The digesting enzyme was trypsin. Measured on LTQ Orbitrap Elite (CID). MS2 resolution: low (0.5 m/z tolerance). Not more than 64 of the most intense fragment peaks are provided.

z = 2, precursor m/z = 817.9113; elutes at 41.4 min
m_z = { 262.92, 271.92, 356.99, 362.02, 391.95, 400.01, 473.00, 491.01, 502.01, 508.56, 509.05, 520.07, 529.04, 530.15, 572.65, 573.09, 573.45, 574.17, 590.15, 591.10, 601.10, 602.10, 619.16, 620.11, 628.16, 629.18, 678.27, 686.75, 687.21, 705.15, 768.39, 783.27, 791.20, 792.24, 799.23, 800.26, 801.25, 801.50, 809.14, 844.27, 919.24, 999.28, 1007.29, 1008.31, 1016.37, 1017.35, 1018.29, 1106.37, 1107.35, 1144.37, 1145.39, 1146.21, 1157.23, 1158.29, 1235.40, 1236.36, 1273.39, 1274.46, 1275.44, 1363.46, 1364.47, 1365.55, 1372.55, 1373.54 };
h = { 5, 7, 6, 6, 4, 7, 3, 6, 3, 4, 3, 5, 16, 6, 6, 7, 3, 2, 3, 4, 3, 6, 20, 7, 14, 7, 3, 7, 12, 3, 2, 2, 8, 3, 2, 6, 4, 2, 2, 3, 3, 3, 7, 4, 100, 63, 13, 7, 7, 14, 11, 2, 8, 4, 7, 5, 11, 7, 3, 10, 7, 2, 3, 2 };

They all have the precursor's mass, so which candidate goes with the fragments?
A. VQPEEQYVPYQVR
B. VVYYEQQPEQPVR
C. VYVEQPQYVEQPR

C, i.e. VYVEQPQYVEQPR.

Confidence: confident, 99%
Peak identities: b2 262.92; y2 271.92; b3 362.02; y3 400.01; b4-H2O 473.00; b4 491.01; y8++ 508.56; y4 529.04; y4 M+1 530.15; y9++ 572.65; a5 591.10; b5-H2O 601.10; b5-NH3 602.10; b5 619.16; b5 M+1 620.11; y5 628.16; y5 M+1 629.18; y11++ 687.21; y6 791.20; y6 M+1 792.24; b7 844.27; y7 919.24; y8-NH3 999.28; b8 1007.29; b8 M+1 1008.31; y8 1016.37; y8 M+1 1017.35; b9 1106.37; y9 1144.37; y9 M+1 1145.39; b10 1235.40; b10 M+1 1236.36; y10 1273.39; y10 M+1 1274.46; b11 1363.46; b11 M+1 1364.47; y11 1372.55; y11 M+1 1373.54